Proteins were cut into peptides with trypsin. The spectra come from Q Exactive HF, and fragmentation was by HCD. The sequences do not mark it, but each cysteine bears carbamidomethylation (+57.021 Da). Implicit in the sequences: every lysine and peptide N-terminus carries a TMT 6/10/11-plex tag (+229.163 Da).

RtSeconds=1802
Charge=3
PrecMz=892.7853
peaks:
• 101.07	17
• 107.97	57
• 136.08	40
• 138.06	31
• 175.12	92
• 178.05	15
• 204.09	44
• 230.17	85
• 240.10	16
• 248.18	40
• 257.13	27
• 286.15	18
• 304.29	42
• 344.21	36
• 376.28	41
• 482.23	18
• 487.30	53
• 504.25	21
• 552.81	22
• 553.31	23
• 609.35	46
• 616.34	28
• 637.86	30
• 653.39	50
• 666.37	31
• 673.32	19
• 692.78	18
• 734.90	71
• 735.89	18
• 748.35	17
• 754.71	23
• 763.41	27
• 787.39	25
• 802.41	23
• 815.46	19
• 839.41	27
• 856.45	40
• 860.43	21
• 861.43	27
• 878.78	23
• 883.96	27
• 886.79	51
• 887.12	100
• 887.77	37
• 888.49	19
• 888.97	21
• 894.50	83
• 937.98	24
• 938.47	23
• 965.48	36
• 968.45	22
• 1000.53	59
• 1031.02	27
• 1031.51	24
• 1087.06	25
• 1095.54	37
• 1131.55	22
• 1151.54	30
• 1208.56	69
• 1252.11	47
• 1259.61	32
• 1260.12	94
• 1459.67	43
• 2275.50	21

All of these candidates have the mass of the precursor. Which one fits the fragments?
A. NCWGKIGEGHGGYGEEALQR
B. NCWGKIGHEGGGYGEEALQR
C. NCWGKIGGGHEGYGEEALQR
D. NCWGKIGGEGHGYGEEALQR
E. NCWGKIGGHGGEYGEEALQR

E, which is NCWGKIGGHGGEYGEEALQR. Looking at matched b and y ions, we get 16 for A, 16 for B, 20 for C, 18 for D and 22 for E.

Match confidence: 99%
Labelled peaks:
mz,ion
175.12,y1
487.30,y4
616.34,y5
802.41,y7
965.48,y8
1151.54,y10
1208.56,y11
673.32,y12²⁺
1459.67,y14
1087.06,y18²⁺
344.21,b1
504.25,b2
552.81,b5²⁺
609.35,b6²⁺
637.86,b7²⁺
666.37,b8²⁺
734.90,b9²⁺
763.41,b10²⁺
856.45,b12²⁺
937.98,b13²⁺
1031.02,b15²⁺
1095.54,b16²⁺
286.15,y2-NH3
886.79,p-H2O³⁺
887.12,p-NH3³⁺
101.07,immonium Q
136.08,immonium Y
230.17,cleaved tag
553.31,b5²⁺ 13C